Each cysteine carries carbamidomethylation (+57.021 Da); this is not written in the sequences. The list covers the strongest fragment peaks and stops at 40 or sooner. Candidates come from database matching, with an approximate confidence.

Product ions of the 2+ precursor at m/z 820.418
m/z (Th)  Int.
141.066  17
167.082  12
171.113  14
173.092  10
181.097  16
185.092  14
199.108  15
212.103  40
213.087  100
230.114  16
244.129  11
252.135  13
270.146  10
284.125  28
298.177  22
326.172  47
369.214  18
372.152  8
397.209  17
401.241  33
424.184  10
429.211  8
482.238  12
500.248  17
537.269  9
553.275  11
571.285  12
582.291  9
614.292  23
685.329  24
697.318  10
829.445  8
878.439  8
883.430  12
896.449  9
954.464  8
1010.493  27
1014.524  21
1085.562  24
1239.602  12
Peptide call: GTAPDIAGQDKANPTAL
Match confidence: 90%
Runners-up: none
Intensity explained: 45%
Backbone bonds with an ion: 5 of 16
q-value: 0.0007
Source protein: Probable isocitrate dehydrogenase [NAD] subunit alpha, mitochondrial (idha-1, Q93714)
Measured neutral mass: 1638.821 Da
Termini: one end was not made by the enzyme
Order taken from the database: G1-A3, P4-I6, G8-Q9, D10-N13, P14-L17
Ion assignments: PDI internal at 326.17 | b3-H2O at 212.10 | y4 at 401.24 | APD internal at 284.13 | y11 at 1085.56 | y10 at 1014.52 | APDI internal at 397.21 | b2-H2O at 141.07 | b3 at 230.11 | TAP-H2O internal at 252.14 | b13 at 1239.60 | TAP internal at 270.15 | b5-H2O at 424.18 | PDIAGQ internal at 582.29 | b6-H2O at 537.27 | AGQD internal at 372.15 | y8 at 829.45 | GQDK internal at 429.21

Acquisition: Taxonomy: Caenorhabditis elegans. Recorded for this sample: strain: syp-4::ha(ie29); gfp::cosa-1(meIs8); genotype: HA-tagged SYP-4, GFP-tagged COSA-1; material: meiotic nuclei from germline; time: young adult (48 hours after L1); medium: peptone-enriched nematode growth medium with E. coli OP50; treatment: bait: anti-HA antibody (SYP-4::HA); extract: anti-HA immunoprecipitation, in-gel digestion. For digestion, chymotrypsin was used.